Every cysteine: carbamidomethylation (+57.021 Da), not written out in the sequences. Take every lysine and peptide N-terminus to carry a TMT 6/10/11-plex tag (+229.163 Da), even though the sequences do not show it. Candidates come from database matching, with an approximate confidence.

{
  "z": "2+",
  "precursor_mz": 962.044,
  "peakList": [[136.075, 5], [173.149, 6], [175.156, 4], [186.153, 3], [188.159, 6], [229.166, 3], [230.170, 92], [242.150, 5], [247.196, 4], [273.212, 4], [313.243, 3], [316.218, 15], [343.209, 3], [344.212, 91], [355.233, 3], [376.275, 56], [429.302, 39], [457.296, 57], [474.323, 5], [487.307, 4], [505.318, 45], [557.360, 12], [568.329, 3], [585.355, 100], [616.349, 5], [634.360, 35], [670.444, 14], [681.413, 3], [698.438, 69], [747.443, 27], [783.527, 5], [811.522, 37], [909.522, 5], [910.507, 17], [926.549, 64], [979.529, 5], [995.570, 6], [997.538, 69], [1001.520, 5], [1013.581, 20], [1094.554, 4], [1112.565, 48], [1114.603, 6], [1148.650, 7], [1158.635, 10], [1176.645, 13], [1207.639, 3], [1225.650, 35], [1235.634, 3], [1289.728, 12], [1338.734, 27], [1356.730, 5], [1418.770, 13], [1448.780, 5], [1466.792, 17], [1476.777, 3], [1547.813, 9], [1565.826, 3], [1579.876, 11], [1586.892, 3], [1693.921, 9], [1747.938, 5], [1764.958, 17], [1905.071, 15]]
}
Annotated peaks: imm. Y at 136.08; tag ion at 230.17; internal IQ at 242.15; a1 at 316.22; b1 at 344.21; internal IQL at 355.23; y1 at 376.28; a2 at 429.30; b2 at 457.30; y2-H2O at 487.31; y2 at 505.32; a3 at 557.36; b3-NH3 at 568.33; b3 at 585.36; y3-H2O at 616.35; y3 at 634.36; a4 at 670.44; b4-NH3 at 681.41; b4 at 698.44; y4 at 747.44; a5 at 783.53; b5 at 811.52; b6-NH3 at 909.52; y5 at 910.51; b6 at 926.55; y6-H2O at 979.53; b7-H2O at 995.57; y6 at 997.54; b7 at 1013.58; y7-H2O at 1094.55; y7 at 1112.57; a8 at 1148.65; b8-H2O at 1158.64; b8 at 1176.65; y8-H2O at 1207.64; y8 at 1225.65; b9 at 1289.73; y9 at 1338.73; b10 at 1418.77; y10-H2O at 1448.78; y10 at 1466.79; b11 at 1547.81; y11 at 1579.88
First choice: NIQLIDSYLEEK
ID confidence: near certain
Matched intensity: 91% | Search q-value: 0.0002 | Observed mass: 1922.073 Da

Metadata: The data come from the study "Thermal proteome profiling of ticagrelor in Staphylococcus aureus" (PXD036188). Organism of origin: Staphylococcus aureus. Recorded for this sample: tmt mix: ticagrelor doses and temperatures (2D thermal proteome profiling). Proteins were subjected to digestion with trypsin. Instrument: Q Exactive.